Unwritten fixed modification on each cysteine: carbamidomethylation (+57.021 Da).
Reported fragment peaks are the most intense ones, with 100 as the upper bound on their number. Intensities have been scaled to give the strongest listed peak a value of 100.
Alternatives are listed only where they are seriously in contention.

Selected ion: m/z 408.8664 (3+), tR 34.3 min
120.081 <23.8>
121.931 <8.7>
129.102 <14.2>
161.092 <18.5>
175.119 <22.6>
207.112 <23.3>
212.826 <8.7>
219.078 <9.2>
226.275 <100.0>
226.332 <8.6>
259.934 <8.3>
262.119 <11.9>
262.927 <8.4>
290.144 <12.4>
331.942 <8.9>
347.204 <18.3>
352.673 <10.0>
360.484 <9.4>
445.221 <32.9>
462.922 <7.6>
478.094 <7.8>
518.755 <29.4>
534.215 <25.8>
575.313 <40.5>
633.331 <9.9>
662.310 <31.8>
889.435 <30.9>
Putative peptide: TSFGGLKDEDR
ID confidence: 0.99
Other possibilities: nothing close
PTMs: none; Theoretical neutral mass: 1223.5782 Da; Mass error: -0.7 ppm; Intensity explained: 44%; Observed mass: 1223.577 Da
Fragment matches: immonium F at 120.081, a2 at 161.092, y1 at 175.119, FGG internal at 262.119, y2 at 290.144, y8 2+ at 445.221, y9 2+ at 518.755, y4 at 534.215, y5 at 662.310, y8 at 889.435

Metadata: The study covers Synechocystis sp. PCC 6803 and Chlamydomonas reinhardtii. Recorded for this sample: extract: co-immunoprecipitation eluate, in-gel trypsin digest. Digestion enzyme: trypsin. Fragmentation type: HCD.